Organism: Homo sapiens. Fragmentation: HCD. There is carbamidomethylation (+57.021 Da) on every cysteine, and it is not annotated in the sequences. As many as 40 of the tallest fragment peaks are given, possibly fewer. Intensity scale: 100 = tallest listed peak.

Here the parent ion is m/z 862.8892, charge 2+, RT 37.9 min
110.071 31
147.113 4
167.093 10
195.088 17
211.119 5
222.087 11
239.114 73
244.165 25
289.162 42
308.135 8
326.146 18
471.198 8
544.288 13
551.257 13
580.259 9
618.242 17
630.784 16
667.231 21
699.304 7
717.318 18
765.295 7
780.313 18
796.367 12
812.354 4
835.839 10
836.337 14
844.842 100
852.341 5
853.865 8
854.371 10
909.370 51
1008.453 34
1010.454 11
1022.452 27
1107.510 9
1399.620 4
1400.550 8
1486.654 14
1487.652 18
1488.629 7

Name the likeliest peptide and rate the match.
THSYEVPDHDNWPK (prob. 99%)

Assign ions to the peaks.
- imm(H), 110.071
- y1, 147.113
- a2, 211.119
- b2, 239.114
- y2, 244.165
- b3-H2O, 308.135
- b3, 326.146
- b4-H2O, 471.198
- y4, 544.288
- b5, 618.242
- b6-H2O, 699.304
- b6, 717.318
- internal PDHDNW, 765.295
- y6, 796.367
- y13++, 812.354
- precursor-H2O++, 853.865
- precursor-NH3++, 854.371
- y8, 1008.453
- y9, 1107.510
- y11, 1399.620
- y12, 1486.654
- y12 isotope, 1487.652

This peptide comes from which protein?
Peroxisomal trans-2-enoyl-CoA reductase (PECR, Q9BY49), residues 269 to 282.

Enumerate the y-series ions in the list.
y1, y2, y4, y6, y8, y9, y11, y12 and y13.

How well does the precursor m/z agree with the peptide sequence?
The computed m/z is 862.8868; the error is therefore +2.8 ppm.